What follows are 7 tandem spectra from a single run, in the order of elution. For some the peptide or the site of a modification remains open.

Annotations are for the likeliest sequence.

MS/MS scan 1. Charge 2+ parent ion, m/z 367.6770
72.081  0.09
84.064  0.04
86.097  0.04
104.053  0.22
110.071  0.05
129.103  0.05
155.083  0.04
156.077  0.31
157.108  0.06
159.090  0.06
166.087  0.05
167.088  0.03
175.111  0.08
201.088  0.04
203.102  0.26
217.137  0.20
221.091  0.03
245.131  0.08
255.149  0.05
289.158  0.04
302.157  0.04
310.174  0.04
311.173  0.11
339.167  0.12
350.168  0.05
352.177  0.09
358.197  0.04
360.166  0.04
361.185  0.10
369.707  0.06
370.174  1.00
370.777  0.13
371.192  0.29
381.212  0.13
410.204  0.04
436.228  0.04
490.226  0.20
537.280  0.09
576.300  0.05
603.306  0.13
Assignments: no ion series assigned
Matches: unknown

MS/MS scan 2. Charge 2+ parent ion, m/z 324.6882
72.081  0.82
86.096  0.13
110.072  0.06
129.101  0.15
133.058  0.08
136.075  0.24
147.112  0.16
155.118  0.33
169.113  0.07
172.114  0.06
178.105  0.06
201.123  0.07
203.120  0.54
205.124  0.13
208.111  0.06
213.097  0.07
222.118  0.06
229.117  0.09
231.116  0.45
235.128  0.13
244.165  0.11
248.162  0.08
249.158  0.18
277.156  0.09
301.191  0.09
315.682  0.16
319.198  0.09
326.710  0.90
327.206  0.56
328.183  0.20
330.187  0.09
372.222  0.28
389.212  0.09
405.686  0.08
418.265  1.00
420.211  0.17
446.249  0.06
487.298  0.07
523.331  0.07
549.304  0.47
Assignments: no ion series assigned
Matches: none found

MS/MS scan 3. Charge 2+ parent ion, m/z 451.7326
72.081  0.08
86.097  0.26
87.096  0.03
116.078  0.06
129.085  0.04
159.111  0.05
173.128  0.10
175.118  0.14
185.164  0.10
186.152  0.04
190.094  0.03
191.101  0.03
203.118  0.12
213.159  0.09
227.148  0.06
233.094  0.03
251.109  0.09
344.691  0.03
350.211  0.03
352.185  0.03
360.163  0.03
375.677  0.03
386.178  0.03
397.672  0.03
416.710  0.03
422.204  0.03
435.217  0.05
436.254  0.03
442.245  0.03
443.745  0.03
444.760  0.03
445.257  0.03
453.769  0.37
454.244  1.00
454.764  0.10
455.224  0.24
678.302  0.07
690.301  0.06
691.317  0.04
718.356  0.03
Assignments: no ion series assigned
Matches: not identified

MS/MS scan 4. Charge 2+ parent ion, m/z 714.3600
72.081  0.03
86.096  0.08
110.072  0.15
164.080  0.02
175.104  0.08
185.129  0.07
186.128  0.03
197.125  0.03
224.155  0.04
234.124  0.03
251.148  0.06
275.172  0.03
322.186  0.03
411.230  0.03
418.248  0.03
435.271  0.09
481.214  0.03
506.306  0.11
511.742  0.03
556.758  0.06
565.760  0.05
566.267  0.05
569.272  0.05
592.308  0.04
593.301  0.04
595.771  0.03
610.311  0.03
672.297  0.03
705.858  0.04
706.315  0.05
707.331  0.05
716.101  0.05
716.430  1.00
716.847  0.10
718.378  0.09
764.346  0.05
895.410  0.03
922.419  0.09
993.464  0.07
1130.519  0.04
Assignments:
322.186	y2 +FR
506.306	y4 +LA
593.301	y10++
922.419	b8
705.858	precursor-NH3++
86.096	imm L/I
Matches:
- IERASYDSLAFR	30%

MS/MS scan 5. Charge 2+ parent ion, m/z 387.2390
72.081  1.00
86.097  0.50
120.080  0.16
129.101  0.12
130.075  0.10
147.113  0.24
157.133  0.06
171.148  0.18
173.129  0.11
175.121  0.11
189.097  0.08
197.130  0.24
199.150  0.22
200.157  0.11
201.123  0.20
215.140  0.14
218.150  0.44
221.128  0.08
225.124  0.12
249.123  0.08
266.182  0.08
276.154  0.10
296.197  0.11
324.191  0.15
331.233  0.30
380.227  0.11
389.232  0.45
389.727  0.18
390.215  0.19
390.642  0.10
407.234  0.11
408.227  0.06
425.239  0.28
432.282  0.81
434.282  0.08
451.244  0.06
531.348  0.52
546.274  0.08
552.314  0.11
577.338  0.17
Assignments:
147.113	y1 +K
218.150	y2 +A
331.233	y3 +L
432.282	y4 +T
531.348	y5 +V
266.182	y5++
129.101	y1-H2O
201.123	y2-NH3
225.124	b2-H2O
324.191	b3-H2O
425.239	b4-H2O
215.140	a2
72.081	imm V
86.097	imm L/I
Matches:
- ELVTLAK	90%
Precursor error: -7.8 ppm
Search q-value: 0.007

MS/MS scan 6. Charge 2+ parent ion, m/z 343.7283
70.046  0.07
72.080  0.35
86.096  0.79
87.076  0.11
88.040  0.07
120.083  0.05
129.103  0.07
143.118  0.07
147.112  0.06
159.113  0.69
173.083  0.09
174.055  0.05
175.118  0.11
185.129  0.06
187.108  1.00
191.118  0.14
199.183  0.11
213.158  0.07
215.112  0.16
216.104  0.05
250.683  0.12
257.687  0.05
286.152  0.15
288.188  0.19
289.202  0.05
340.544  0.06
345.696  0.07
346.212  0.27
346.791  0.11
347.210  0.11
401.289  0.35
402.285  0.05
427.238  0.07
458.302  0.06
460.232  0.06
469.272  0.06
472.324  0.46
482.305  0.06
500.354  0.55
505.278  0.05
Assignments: no ion series assigned
Matches: not identified

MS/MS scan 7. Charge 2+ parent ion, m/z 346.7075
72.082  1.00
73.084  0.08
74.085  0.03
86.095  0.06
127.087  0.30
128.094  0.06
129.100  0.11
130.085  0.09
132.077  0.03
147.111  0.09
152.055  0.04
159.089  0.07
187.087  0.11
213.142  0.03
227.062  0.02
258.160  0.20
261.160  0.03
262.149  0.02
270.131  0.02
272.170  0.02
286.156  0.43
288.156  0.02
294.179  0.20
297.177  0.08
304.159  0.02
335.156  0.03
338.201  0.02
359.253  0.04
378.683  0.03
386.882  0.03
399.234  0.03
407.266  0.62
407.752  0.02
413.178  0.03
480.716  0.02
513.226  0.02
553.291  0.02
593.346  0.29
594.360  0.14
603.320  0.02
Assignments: no ion series assigned
Matches: not identified

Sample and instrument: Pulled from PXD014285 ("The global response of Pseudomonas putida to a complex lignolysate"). Organism(s): Pseudomonas putida KT2440. Conditions of this sample: strain: KT2440; material: cell pellet; time: 10 hours. The protease here was trypsin. Recorded on 6550 iFunnel Q-TOF LC/MS.